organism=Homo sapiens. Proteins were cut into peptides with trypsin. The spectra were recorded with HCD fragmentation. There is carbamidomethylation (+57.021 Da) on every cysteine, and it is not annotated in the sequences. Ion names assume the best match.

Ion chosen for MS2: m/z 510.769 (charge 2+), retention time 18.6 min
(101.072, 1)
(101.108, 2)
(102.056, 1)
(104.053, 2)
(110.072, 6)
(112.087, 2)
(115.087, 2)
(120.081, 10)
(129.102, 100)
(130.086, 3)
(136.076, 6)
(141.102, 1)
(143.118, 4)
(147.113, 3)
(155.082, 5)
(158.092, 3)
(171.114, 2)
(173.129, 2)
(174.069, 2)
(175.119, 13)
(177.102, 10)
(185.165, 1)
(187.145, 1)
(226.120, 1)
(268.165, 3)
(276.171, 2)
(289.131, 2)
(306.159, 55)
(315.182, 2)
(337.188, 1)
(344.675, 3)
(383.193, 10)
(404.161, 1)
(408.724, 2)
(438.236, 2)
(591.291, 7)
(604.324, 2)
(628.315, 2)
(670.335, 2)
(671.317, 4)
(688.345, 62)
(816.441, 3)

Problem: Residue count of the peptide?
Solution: The peptide has 9 residues.

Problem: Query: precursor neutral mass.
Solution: It comes to 1019.523 Da, via (m/z − 1.00728) × 2.

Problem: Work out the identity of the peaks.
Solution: y(1) (175.119), y(2) (306.159), y(5) (591.291), y(6) (688.345), y(6)(2+) (344.675), y(7) (816.441), y(7)(2+) (408.724), y(1)-NH3 (158.092), y(2)-NH3 (289.131), y(3)-NH3 (404.161), y(6)-H2O (670.335), y(6)-NH3 (671.317), b(3)-H2O (315.182), a(2) (177.102), internal-GL-CO (143.118), internal-PG (155.082), internal-GL (171.114), internal-PGL (268.165), internal-FK (276.171), internal-PGLD (383.193), imm K (101.108), imm M (104.053), imm R-NH3 (112.087), imm F (120.081)

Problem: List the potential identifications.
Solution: GFKPGLDMR (99%)

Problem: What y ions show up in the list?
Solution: y1, y2, y5, y6 and y7.